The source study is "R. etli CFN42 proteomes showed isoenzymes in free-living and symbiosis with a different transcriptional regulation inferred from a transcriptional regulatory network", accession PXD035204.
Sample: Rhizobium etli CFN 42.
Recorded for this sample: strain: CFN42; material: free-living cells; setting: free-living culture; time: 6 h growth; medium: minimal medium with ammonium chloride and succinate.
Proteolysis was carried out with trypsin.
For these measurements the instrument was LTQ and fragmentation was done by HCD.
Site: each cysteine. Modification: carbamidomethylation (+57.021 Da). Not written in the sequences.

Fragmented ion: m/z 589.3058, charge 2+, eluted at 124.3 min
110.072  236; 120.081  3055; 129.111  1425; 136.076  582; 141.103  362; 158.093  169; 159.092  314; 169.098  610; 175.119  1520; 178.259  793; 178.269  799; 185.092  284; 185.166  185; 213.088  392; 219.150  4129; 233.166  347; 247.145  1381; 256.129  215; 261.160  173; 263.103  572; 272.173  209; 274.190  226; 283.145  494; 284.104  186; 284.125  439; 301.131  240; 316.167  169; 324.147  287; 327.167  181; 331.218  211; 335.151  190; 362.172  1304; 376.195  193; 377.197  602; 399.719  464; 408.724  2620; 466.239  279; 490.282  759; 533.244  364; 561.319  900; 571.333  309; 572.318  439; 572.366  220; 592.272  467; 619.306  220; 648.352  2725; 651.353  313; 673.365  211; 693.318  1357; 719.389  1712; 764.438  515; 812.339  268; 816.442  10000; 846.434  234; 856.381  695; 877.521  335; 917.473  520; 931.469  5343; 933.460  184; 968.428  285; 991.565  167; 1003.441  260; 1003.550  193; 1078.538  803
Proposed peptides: {"VFDPASAIAMR": "almost certain"}
Mods: none; Calculated monoisotopic mass: 1176.5961 Da; Precursor error: +0.8 ppm; Intensity explained: 74%; Observed mass: 1176.597 Da
Marked peaks: imm F (120.081), int PA-28 (141.103), y1-17 (158.093), int PA (169.098), y1 (175.119), int DP-28 (185.092), int DP (213.088), a2 (219.150), b2 (247.145), int PAS (256.129), int FD (263.103), int DPA (284.125), y6-17^2 (316.167), int PASA (327.167), b3 (362.172), y3 (377.197), y8-18^2 (399.719), y8^2 (408.724), y9^2 (466.239), y4 (490.282), y5 (561.319), y6 (648.352), y7 (719.389), y8 (816.442), y9 (931.469), y10 (1078.538)